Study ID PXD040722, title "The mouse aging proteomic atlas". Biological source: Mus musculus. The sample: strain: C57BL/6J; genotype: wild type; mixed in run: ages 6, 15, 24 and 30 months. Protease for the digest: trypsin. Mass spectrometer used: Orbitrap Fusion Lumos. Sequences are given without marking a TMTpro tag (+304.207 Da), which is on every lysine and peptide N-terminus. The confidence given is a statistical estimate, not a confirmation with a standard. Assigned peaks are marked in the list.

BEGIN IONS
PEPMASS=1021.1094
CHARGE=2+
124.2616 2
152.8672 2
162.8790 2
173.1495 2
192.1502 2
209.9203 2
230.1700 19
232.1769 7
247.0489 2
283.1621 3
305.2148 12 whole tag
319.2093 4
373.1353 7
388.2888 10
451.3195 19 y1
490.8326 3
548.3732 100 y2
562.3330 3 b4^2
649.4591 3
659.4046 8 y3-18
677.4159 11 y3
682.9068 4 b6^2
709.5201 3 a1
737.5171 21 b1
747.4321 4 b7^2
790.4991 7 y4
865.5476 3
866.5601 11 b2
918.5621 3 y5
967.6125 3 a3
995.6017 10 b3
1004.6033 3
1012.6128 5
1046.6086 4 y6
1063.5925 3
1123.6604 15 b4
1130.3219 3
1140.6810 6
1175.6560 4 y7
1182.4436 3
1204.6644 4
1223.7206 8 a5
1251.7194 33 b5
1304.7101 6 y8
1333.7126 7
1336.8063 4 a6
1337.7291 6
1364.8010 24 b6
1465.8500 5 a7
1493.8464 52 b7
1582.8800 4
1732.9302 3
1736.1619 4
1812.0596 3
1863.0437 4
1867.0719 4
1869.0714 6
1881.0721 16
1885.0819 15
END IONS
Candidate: KEEQQLEPK
Match confidence: very strong
Competing matches: -
Theoretical neutral mass: 2040.2037 Da; Mass error: +0.3 ppm; Explained intensity: 68%; Backbone bonds with an ion: 8 of 8; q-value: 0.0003; Source protein: Stromal membrane-associated protein 1 (Smap1, Q91VZ6); Measured neutral mass: 2040.204 Da